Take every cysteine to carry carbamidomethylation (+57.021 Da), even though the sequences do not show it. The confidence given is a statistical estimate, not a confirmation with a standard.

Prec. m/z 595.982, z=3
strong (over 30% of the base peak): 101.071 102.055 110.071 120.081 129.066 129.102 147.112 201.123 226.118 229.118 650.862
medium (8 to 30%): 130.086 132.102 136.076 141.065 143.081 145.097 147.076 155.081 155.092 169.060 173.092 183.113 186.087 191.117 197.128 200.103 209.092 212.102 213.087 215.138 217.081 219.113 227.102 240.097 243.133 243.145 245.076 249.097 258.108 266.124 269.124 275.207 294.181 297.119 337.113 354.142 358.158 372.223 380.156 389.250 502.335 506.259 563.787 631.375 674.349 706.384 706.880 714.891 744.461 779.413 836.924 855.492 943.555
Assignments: 147.112: y1; 275.207: y2; 389.250: y3; 502.335: y4; 631.375: y5; 744.461: y6; 943.555: y8; 650.862: y13 2+; 714.891: y14 2+; 779.413: y15 2+; 836.924: y16 2+; 229.118: b2; 358.158: b3; 129.102: y1-H2O; 130.086: y1-NH3; 372.223: y3-NH3; 855.492: y7-NH3; 706.384: y14-NH3 2+; 201.123: a2; 186.087: GGA internal; 101.071: imm Q; 102.055: imm E; 706.880: y14-NH3 2+ 13C
Peptide matches:
- LDEQGGATAAQIEINKK - toss-up, 40%
- LDEQGGATAAQIELNKK - toss-up, 40%
- LDEAGGATQAQIELNKK - long shot, 15%
Precursor neutral mass: 1784.924 Da

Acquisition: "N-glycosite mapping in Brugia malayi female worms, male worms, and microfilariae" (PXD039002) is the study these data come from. Species of origin: Brugia malayi. The sample: material: whole worms; time: adult male; treatment: PNGase F deglycosylation in 18O water; extract: total tryptic peptides (no enrichment). The enzyme used for digestion was trypsin. Run on Q Exactive.